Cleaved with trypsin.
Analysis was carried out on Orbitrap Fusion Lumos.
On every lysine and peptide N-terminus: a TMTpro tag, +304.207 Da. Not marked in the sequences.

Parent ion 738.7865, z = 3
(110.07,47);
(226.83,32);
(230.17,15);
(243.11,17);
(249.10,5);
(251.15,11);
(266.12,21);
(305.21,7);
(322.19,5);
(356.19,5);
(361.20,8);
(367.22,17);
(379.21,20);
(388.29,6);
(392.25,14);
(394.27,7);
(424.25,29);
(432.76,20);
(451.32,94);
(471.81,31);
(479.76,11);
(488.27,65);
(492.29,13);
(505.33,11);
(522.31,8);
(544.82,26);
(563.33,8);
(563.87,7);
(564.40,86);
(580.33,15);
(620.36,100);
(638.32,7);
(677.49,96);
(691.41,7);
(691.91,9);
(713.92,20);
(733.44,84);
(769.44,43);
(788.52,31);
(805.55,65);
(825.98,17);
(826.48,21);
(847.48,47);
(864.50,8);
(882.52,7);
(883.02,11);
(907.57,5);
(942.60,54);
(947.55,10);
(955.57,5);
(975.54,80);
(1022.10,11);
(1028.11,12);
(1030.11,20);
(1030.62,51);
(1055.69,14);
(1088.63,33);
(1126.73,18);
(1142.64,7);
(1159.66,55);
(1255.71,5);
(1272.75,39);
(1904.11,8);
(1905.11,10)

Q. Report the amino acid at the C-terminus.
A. Lysine (K)

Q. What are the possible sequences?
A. SLDINQIALHQLIK
Est. probability: 0.99

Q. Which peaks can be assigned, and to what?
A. 110.07 (imm. H), 243.11 (internal NQ), 251.15 (internal LH), 266.12 (internal HQ), 305.21 (intact tag), 322.19 (internal ALH), 356.19 (internal INQ), 379.21 (internal LHQ), 392.25 (b1), 451.32 (y1), 471.81 (y5++), 492.29 (internal LHQL), 505.33 (b2), 563.87 (y7++), 564.40 (y2), 620.36 (b3), 677.49 (y3), 733.44 (b4), 769.44 (b11++), 788.52 (y4-NH3), 805.55 (y4), 825.98 (b12++), 826.48 (b12++ M+1), 847.48 (b5), 882.52 (b13++), 883.02 (b13++ M+1), 942.60 (y5), 947.55 (a6), 975.54 (b6), 1055.69 (y6), 1088.63 (b7), 1126.73 (y7), 1142.64 (b8-NH3), 1159.66 (b8), 1272.75 (b9)

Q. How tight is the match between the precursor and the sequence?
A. Calc. m/z 738.7870, error -0.7 ppm.

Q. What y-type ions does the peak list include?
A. y1, y2, y3, y4, y5, y6 and y7.